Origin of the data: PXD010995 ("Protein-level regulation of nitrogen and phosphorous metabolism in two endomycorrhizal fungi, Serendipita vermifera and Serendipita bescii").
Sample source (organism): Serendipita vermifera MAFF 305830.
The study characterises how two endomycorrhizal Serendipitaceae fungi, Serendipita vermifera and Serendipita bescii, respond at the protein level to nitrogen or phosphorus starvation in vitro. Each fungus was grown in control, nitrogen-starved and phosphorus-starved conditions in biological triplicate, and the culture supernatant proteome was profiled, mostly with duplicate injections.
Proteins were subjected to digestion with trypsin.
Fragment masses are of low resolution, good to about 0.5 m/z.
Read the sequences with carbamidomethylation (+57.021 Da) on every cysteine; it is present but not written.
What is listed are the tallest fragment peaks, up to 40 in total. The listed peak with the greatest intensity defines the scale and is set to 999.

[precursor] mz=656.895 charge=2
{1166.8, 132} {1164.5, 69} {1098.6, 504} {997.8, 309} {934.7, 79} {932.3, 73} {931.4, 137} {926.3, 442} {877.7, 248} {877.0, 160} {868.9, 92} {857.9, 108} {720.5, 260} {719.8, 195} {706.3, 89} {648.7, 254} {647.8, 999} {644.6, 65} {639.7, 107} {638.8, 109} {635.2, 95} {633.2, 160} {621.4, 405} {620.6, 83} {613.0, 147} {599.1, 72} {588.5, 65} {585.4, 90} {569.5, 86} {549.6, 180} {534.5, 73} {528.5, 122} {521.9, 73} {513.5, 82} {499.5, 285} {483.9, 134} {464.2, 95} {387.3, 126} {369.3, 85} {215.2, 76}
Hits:
#1 TLTAPQLGSIAIK (99%)
PTMs: none; Elemental formula: C59H105N15O18; Calculated mass: 1311.7762 Da; Matched intensity: 45%; Backbone bonds with an ion: 5 of 12; Source protein: acetyl-CoA C-acetyltransferase (M408DRAFT_61547, A0A0C2X625); Taxon: Serendipita vermifera; Order not shown by the fragments: T1-L2, P5-L7, G8-I12
Matched peaks:
b(2)	215.2
b(4)-H2O	369.3
b(4)	387.3
y(10) 2+	499.5
y(5)-H2O	513.5
y(6)	588.5
p-H2O 2+	647.8
y(9)	926.3
y(10)	997.8
y(11)	1098.6
b(12)	1166.8